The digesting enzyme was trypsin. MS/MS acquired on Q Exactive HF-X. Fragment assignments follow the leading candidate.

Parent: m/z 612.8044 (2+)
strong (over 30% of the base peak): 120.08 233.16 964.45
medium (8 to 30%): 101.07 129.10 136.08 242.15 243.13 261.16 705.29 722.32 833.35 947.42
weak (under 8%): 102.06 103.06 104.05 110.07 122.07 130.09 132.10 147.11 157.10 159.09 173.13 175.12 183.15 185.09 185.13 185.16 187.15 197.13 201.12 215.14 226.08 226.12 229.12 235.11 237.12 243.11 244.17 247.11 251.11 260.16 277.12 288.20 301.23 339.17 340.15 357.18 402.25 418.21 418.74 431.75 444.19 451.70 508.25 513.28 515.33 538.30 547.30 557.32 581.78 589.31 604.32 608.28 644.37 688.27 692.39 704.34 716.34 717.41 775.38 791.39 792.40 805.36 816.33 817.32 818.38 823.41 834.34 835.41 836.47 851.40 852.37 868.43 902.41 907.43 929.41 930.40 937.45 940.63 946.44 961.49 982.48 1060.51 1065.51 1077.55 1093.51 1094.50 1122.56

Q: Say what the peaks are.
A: 132.10 (y(1) +L), 260.16 (y(2) +Q), 792.40 (y(6)), 907.43 (y(7) +D), 964.45 (y(8) +G), 261.16 (b(2) +FL), 589.31 (b(5) +GDR), 704.34 (b(6) +D), 851.40 (b(7) +F), 1093.51 (b(9) +NQ), 242.15 (y(2)-H2O), 243.13 (y(2)-NH3), 357.18 (y(3)-NH3), 775.38 (y(6)-NH3), 946.44 (y(8)-H2O), 1060.51 (y(9)-NH3), 233.16 (a(2)), 823.41 (a(7)), 1065.51 (a(9)), 243.11 (internal NQ), 444.19 (internal GDRD), 101.07 (immonium Q), 120.08 (immonium F)

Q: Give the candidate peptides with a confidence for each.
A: FLGDRDFNQL
Assignment confidence: high, 99%
Could also be: n/a

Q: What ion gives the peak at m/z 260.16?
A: Peak m/z 260.16 -> y(2): the last 2 residues (QL), charge 1+.

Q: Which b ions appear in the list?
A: b2, b5, b6, b7 and b9.

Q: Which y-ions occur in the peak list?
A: y1, y2, y6, y7 and y8.

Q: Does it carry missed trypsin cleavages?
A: Yes, 1: after R5.